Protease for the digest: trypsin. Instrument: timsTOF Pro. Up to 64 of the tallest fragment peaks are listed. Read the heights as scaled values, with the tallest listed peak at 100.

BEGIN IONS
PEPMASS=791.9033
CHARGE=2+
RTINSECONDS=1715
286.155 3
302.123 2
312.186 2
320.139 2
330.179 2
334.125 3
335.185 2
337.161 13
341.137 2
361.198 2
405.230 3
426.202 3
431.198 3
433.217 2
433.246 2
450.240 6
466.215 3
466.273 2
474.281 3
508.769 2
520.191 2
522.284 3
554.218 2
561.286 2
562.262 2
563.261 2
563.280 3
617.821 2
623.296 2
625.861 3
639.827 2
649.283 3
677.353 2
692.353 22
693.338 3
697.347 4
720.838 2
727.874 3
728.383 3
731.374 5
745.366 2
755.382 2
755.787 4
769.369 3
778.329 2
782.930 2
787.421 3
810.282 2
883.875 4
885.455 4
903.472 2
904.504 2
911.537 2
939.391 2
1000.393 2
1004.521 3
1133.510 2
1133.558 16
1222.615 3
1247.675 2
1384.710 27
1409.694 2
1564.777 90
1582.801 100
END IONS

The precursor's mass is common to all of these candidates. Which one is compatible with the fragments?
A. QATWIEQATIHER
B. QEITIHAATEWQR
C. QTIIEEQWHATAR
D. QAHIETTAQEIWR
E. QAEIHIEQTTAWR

Answer: D
The number of matched b and y ions is 2 for A, 1 for B, 2 for C, 11 for D and 5 for E.

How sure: secure, 99%
Fragment annotation:
320.14 → b3-NH3
337.16 → b3
361.20 → y2
433.22 → b4-NH3
450.24 → b4
474.28 → y3
561.29 → b5-H2O
562.26 → b5-NH3
692.35 → y11++
727.87 → y12++
728.38 → y12++ isotope
731.37 → y5
885.46 → y7-H2O
903.47 → y7
1004.52 → y8
1133.56 → y9
1222.62 → b11
1582.80 → prec